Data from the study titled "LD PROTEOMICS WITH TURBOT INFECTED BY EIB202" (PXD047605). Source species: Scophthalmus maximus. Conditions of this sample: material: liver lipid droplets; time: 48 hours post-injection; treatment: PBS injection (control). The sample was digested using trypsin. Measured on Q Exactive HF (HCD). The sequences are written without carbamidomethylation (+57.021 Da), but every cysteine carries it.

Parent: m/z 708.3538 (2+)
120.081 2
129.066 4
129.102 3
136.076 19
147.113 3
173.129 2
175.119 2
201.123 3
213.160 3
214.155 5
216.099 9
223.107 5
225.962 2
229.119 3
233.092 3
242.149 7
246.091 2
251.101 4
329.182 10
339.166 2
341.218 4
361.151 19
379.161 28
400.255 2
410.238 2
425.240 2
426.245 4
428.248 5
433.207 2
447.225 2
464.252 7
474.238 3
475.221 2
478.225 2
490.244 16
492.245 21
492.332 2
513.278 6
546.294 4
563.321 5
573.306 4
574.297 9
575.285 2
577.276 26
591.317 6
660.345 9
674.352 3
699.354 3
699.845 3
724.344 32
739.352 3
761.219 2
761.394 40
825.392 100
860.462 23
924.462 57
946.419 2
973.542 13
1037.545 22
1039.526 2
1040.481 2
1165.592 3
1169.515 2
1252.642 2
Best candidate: YSQLVTFSPM[Oxidation]AR (confidence 99%)
Precursor error: +1.1 ppm
Observed mass: 1414.693 Da
Interpreted peaks:
- 175.119: y1
- 490.244: y4
- 577.276: y5
- 724.344: y6
- 825.392: y7
- 924.462: y8
- 1037.545: y9
- 1252.642: y11
- 251.101: b2
- 379.161: b3
- 492.245: b4
- 591.317: b5
- 426.245: y4-CH4SO
- 513.278: y5-CH4SO
- 660.345: y6-CH4SO
- 761.394: y7-CH4SO
- 860.462: y8-CH4SO
- 973.542: y9-CH4SO
- 233.092: b2-H2O
- 361.151: b3-H2O
- 474.238: b4-H2O
- 475.221: b4-NH3
- 573.306: b5-H2O
- 674.352: b6-H2O
- 223.107: a2
- 464.252: a4
- 563.321: a5
- 699.354: precursor-H2O 2+
- 699.845: precursor-NH3 2+
- 173.129: internal-VT-CO
- 201.123: internal-VT
- 213.160: internal-LV
- 214.155: internal-QL-CO
- 216.099: internal-SQ
- 242.149: internal-QL
- 329.182: internal-SQL
- 341.218: internal-QLV
- 428.248: internal-SQLV
- 433.207: internal-TFSP
- 120.081: Imm-F
- 136.076: Imm-Y